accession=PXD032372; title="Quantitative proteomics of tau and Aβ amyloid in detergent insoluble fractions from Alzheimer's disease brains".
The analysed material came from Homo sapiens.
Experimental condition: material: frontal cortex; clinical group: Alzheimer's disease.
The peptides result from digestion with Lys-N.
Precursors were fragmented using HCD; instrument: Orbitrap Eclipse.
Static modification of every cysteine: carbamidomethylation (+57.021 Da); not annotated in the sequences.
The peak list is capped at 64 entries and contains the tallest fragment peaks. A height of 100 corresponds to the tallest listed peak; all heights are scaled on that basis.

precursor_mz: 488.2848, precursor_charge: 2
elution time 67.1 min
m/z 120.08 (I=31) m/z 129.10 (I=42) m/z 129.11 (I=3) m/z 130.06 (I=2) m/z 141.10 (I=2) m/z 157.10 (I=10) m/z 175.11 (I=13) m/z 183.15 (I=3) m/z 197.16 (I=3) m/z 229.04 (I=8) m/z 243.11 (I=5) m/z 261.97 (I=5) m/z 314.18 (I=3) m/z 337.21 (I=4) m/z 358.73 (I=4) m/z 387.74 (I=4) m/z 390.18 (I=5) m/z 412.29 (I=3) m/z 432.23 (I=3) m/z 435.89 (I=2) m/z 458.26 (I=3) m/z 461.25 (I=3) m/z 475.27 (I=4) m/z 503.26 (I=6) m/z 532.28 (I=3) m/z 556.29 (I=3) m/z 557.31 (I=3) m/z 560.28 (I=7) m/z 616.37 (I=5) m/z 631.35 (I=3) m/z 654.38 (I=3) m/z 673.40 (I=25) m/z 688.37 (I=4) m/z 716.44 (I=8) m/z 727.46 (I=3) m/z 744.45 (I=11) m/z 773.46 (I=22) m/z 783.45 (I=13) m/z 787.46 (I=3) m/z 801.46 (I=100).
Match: KIGLFGGAGVG
Match confidence: 0.99
Modified residues: none
Molecular formula: C45H74N12O12
Calculated monoisotopic mass: 974.5549 Da
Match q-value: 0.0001
Taxon: Homo sapiens
Neutral mass: 974.555 Da
Fragment ions: 120.08 imm F, 157.10 y2-H2O, 175.11 y2, 243.11 int(GGAG), 337.21 b7++, 412.29 b4, 616.37 b6, 673.40 b7, 716.44 a8, 744.45 b8, 773.46 a9, 783.45 b9-H2O, 801.46 b9